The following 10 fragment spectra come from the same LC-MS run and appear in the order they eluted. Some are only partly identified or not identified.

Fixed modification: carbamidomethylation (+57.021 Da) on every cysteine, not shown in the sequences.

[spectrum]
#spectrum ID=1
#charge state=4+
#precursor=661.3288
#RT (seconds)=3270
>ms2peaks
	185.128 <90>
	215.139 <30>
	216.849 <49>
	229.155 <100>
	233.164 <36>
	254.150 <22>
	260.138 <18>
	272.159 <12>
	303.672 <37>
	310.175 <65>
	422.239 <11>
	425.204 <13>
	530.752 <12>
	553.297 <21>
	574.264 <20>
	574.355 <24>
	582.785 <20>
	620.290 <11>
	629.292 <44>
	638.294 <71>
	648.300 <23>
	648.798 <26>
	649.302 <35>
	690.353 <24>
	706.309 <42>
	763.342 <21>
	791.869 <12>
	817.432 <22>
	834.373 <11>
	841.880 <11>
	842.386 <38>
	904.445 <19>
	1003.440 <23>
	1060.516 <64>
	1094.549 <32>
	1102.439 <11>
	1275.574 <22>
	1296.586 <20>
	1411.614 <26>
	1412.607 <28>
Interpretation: TWQHLHQESQPPLNENELNSIK [60%]
Measured neutral mass: 2641.286 Da
Matched peaks: [(260.14, "a2"), (422.24, "internal-PPLN"), (530.75, "b8^2"), (574.26, "b9^2"), (574.36, "y5"), (629.29, "b10-H2O^2"), (638.29, "b10^2"), (649.30, "b5-NH3"), (817.43, "y7"), (904.45, "b15-H2O^2"), (1060.52, "b8"), (1275.57, "b10")]

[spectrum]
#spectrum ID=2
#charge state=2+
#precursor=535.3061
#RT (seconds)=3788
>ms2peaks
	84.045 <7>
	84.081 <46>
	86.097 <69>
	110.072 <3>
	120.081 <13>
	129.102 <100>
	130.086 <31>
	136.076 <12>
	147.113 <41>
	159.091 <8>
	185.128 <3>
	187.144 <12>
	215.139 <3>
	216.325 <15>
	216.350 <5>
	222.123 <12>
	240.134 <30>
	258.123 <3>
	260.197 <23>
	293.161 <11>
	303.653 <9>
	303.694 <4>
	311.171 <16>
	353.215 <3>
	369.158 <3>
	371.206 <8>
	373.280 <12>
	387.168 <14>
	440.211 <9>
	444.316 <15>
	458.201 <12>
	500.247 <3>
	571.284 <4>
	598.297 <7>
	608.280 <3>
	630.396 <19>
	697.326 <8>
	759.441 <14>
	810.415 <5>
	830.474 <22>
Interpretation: [-17.0265]-QKAEWALLK [99%]
Measured neutral mass: 1068.598 Da; Order taken from the database: Q1-K2
Matched peaks: [(84.05, "a1"), (84.08, "immonium K-NH3"), (86.10, "immonium L/I"), (129.10, "y1-H2O"), (130.09, "y1-NH3"), (147.11, "y1"), (159.09, "immonium W"), (185.13, "internal-AL"), (222.12, "b2-H2O"), (240.13, "b2"), (258.12, "internal-WA"), (260.20, "y2"), (293.16, "b3-H2O"), (311.17, "b3"), (369.16, "internal-AEW-H2O"), (371.21, "internal-WAL"), (373.28, "y3"), (387.17, "internal-AEW"), (440.21, "b4"), (444.32, "y4"), (458.20, "internal-AEWA"), (500.25, "internal-EWAL"), (608.28, "b5-H2O"), (630.40, "y5"), (697.33, "b6"), (759.44, "y6"), (810.42, "b7"), (830.47, "y7")]

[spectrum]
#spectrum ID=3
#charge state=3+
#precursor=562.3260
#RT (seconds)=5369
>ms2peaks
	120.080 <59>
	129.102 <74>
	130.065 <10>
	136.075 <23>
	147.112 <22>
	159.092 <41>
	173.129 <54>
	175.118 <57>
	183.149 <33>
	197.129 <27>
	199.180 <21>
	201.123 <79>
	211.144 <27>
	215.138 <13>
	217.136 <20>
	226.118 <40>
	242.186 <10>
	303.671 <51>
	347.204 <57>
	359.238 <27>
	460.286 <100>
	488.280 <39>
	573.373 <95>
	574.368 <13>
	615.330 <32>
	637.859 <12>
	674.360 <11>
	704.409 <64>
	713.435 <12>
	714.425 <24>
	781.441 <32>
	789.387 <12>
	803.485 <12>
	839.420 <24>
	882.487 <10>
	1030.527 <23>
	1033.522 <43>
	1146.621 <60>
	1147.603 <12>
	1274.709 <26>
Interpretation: ISPIKLDDVMLITAR [99%]
Measured neutral mass: 1683.956 Da; Order taken from the database: I1-S2, P3-I4, T13-A14
Matched peaks: [(173.13, "a2"), (175.12, "y1"), (183.15, "internal-PI-CO"), (197.13, "internal-IT-H2O"), (201.12, "b2"), (211.14, "internal-PI"), (215.14, "internal-IT"), (242.19, "internal-IK"), (347.20, "y3"), (460.29, "y4"), (573.37, "y5"), (637.86, "y11^2"), (704.41, "y6"), (803.49, "y7"), (882.49, "b8"), (1033.52, "y9"), (1146.62, "y10"), (1274.71, "y11")]

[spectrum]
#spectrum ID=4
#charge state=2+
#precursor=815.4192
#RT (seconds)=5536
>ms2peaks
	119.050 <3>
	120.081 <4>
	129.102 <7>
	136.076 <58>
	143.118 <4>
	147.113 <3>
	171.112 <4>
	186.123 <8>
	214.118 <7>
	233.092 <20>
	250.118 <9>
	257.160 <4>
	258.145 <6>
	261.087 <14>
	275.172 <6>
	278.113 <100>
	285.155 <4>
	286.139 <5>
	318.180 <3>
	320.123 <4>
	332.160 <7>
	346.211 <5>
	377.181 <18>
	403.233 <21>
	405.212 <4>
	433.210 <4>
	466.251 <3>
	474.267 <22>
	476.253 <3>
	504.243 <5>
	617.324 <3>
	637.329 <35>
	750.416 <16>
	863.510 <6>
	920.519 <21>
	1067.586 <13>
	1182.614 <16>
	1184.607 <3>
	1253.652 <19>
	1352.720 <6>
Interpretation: YNVADFGLIYAGAQK [99%]
Measured neutral mass: 1628.824 Da; Order taken from the database: Y1-N2, G7-L8
Matched peaks: [(120.08, "immonium F"), (129.10, "y1-H2O"), (136.08, "immonium Y"), (143.12, "internal-VA-CO"), (147.11, "y1"), (171.11, "internal-VA"), (186.12, "internal-NV-CO"), (214.12, "internal-NV"), (250.12, "a2"), (257.16, "y2-H2O"), (258.15, "y2-NH3"), (261.09, "b2-NH3"), (275.17, "y2"), (278.11, "b2"), (285.16, "internal-NVA"), (286.14, "internal-VAD"), (318.18, "internal-FGL"), (320.12, "internal-DFG"), (346.21, "y3"), (377.18, "b3"), (403.23, "y4"), (405.21, "internal-IYAG"), (433.21, "internal-VADF"), (474.27, "y5"), (637.33, "y6"), (750.42, "y7"), (920.52, "y9"), (1067.59, "y10"), (1182.61, "y11"), (1253.65, "y12"), (1352.72, "y13")]

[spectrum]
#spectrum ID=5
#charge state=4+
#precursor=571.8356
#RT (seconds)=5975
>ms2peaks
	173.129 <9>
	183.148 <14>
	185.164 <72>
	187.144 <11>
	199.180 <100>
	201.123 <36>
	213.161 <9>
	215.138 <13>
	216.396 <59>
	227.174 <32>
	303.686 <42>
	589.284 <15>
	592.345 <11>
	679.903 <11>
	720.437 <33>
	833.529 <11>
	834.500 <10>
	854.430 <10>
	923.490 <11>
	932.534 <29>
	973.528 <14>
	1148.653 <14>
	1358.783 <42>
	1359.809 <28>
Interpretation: ILIVDDEKPISDIIKFNLAK [90%]
Measured neutral mass: 2283.313 Da; Order taken from the database: I3-V4, D5-K8, P9-I10, S11-I13, F16-K20
Matched peaks: [(185.16, "internal-IV-CO"), (199.18, "a2"), (201.12, "y2-NH3"), (213.16, "internal-IV"), (227.17, "b2"), (592.35, "y5"), (679.90, "y12^2"), (720.44, "y6"), (833.53, "y7"), (923.49, "y16^2"), (1148.65, "y10"), (1358.78, "y12")]

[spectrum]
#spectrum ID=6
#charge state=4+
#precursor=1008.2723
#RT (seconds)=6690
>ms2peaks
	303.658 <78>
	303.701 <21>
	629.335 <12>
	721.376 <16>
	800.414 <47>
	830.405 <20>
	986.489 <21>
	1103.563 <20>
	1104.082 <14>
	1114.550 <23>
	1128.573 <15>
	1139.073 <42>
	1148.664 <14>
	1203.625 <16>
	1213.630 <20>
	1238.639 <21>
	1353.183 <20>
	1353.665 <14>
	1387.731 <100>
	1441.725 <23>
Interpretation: KVSDEQLWQVLDIAQASDFVNQKPGKLDAQVEAFGR [90%]
Measured neutral mass: 4029.060 Da; Order taken from the database: K1-L7, L11-D12, A14-Q15, S17-K23, P24-R36
Matched peaks: [(721.38, "b12^2"), (800.41, "b7"), (986.49, "b8"), (1103.56, "y20^2"), (1114.55, "b9"), (1128.57, "b20-NH3^2"), (1139.07, "y21^2"), (1213.63, "b10"), (1238.64, "y23^2"), (1387.73, "y13"), (1441.73, "b12")]

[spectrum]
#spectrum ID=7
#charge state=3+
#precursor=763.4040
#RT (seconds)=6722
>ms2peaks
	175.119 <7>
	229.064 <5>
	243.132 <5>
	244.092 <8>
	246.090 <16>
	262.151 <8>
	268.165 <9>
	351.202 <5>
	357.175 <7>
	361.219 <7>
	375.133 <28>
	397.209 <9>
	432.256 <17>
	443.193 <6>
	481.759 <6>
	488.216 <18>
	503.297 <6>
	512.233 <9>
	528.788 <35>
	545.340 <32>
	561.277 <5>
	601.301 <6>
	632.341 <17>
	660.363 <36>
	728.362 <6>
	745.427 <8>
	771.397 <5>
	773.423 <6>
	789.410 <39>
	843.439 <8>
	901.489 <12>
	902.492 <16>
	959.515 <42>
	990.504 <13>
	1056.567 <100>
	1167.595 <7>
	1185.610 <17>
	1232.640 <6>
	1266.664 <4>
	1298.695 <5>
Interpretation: MNEIIKNFIEPGLEDLAVSR [99%]
Measured neutral mass: 2287.190 Da; Order taken from the database: M1-N2, K6-N7
Matched peaks: [(175.12, "y1"), (229.06, "b2-NH3"), (243.13, "internal-EI"), (244.09, "internal-NE"), (246.09, "b2"), (262.15, "y2"), (268.17, "internal-PGL"), (357.18, "internal-NEI"), (361.22, "y3"), (375.13, "b3"), (397.21, "internal-IEPG"), (432.26, "y4"), (488.22, "b4"), (503.30, "internal-IKNF"), (512.23, "internal-PGLED"), (528.79, "y10^2"), (545.34, "y5"), (601.30, "b5"), (660.36, "y6"), (771.40, "y7-H2O"), (789.41, "y7"), (843.44, "b7"), (902.49, "y8"), (959.52, "y9"), (990.50, "b8"), (1056.57, "y10"), (1167.60, "y11-H2O"), (1185.61, "y11"), (1232.64, "b10"), (1298.70, "y12")]

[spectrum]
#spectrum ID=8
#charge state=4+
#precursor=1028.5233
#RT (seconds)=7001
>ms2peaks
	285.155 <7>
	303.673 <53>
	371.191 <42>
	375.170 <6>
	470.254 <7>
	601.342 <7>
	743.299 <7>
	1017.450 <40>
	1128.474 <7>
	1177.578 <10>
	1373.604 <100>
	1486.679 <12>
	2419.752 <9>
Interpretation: IEQVNAALDQFPLKEQISLMDKIIPMQPSQNNSDQK [60%]
Measured neutral mass: 4110.064 Da
Matched peaks: [(285.16, "internal-VNA"), (371.19, "b3"), (470.25, "b4"), (1017.45, "y9"), (1128.47, "y10-NH3"), (1373.60, "y12"), (1486.68, "y13")]

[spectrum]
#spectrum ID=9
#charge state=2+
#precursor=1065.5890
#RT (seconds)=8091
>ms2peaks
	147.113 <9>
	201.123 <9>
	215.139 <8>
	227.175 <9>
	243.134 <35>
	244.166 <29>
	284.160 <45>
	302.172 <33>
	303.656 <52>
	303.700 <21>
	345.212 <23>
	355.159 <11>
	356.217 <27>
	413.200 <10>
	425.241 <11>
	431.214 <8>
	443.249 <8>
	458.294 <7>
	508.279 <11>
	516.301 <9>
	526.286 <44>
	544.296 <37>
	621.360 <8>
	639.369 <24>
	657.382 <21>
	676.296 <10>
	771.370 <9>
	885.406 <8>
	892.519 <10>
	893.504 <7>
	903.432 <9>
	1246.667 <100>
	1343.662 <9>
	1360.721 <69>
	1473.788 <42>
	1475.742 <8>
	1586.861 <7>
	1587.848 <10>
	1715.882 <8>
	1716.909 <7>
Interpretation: TSILEIINPEQFSSIITPK [95%]
Measured neutral mass: 2129.163 Da; Order taken from the database: T1-I3, L4-E5, P9-Q11, F12-I15
Matched peaks: [(147.11, "y1"), (201.12, "internal-SI"), (215.14, "internal-IT"), (227.18, "internal-IL"), (243.13, "internal-LE"), (244.17, "y2"), (284.16, "b3-H2O"), (302.17, "b3"), (345.21, "y3"), (355.16, "internal-PEQ"), (356.22, "internal-ILE"), (443.25, "internal-SILE"), (458.29, "y4"), (516.30, "a5"), (526.29, "b5-H2O"), (544.30, "b5"), (639.37, "b6-H2O"), (657.38, "b6"), (676.30, "internal-PEQFSS"), (892.52, "y8"), (1246.67, "y11"), (1343.66, "y12-NH3"), (1360.72, "y12"), (1473.79, "y13"), (1586.86, "y14")]

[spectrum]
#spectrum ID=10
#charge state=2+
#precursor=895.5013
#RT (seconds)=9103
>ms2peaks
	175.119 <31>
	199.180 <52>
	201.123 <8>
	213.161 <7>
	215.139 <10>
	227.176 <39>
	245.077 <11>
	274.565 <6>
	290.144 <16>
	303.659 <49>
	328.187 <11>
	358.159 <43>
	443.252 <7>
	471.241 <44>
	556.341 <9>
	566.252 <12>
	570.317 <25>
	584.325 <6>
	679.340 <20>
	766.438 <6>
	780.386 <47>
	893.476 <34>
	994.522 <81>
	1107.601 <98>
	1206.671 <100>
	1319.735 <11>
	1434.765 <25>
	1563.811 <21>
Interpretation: ILEDIVLTLTLFEDR [99%]
Measured neutral mass: 1788.988 Da; Order taken from the database: F12-E13
Matched peaks: [(175.12, "y1"), (199.18, "a2"), (213.16, "internal-IV"), (215.14, "internal-LT"), (227.18, "b2"), (245.08, "internal-ED"), (290.14, "y2"), (328.19, "internal-DIV"), (358.16, "internal-LED"), (443.25, "a4"), (471.24, "b4"), (566.25, "y4"), (584.33, "b5"), (679.34, "y5"), (780.39, "y6"), (893.48, "y7"), (994.52, "y8"), (1107.60, "y9"), (1206.67, "y10"), (1319.74, "y11"), (1434.77, "y12"), (1563.81, "y13")]

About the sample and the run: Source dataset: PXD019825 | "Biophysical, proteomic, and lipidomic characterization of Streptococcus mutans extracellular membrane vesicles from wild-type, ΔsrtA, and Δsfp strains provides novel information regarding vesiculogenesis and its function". Sample origin: Streptococcus mutans serotype C. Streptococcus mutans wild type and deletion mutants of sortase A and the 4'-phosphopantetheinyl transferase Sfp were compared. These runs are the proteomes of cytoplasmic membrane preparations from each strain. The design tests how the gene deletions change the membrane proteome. Conditions of this sample: material: cytoplasmic membrane; medium: Terleckyj defined medium; genotype: wild type. Cleaved with trypsin. Recorded on Q Exactive HF.